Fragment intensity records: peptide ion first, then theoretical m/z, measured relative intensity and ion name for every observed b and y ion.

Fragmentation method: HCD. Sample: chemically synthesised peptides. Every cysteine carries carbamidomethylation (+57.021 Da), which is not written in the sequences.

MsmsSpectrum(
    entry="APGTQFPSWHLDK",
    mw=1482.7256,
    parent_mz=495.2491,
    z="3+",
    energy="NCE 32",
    mass_to_charge=[147.113,169.097,226.119,256.645,262.140,327.166,349.685,375.224,441.727,455.225,512.283,515.261,579.291,602.293,629.814,658.325,698.362,706.852,785.394,786.378,882.447,1029.515,1157.574],
    relInt=[0.190,0.180,0.050,0.110,0.170,0.030,0.060,0.210,0.430,0.190,0.380,0.100,0.040,0.100,0.030,0.110,0.280,0.090,0.380,0.140,1.000,0.220,0.020],
    annotation=["y1+","b2+","b3+","y4++","y2+","b4+","y5++","y3+","y7++","b5+","y4+","y8++","y9++","b6+","y10++","y11++","y5+","y12++","y6+","b8+","y7+","y8+","y9+"]
)

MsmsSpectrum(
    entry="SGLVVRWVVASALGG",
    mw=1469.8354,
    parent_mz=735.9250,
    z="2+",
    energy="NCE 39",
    mass_to_charge=[159.095,246.145,258.145,357.213,399.735,449.269,612.383,798.462,897.531,996.599,1067.636,1114.637,1154.668,1225.705],
    relInt=[0.150,0.310,0.530,0.250,0.200,0.410,0.470,0.360,1.000,0.440,0.350,0.190,0.180,0.570],
    annotation=["Imm-W","y3+","b3+","b4+","b7++","b8++","b6+","b7+","b8+","b9+","b10+","y11+","b11+","b12+"]
)

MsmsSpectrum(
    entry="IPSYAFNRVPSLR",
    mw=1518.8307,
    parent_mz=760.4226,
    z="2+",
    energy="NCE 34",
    mass_to_charge=[175.119,211.144,288.203,298.176,375.235,421.254,461.239,472.288,494.788,524.782,530.307,532.277,571.356,611.838,616.825,655.354,673.367,679.345,703.881,727.457,793.388,841.500,949.489,988.569,1048.557,1059.606,1222.669,1232.642,1309.701,1345.726,1406.754],
    relInt=[0.750,0.130,0.060,0.120,0.030,0.020,0.040,0.480,0.050,0.020,0.060,0.060,0.220,0.080,0.040,0.080,0.020,0.020,1.000,0.020,0.020,0.020,0.120,0.030,0.090,0.030,0.010,0.070,0.050,0.160,0.010],
    annotation=["y1+","b2+","y2+","b3+","y3+","y7++","b4+","y4+","y8++","b9++","y9++","b5+","y5+","y10++","b11++","y11++","b12++","b6+","y12++","y6+","b7+","y7+","b8+","y8+","b9+","y9+","y10+","b11+","y11+","b12+","y12+"]
)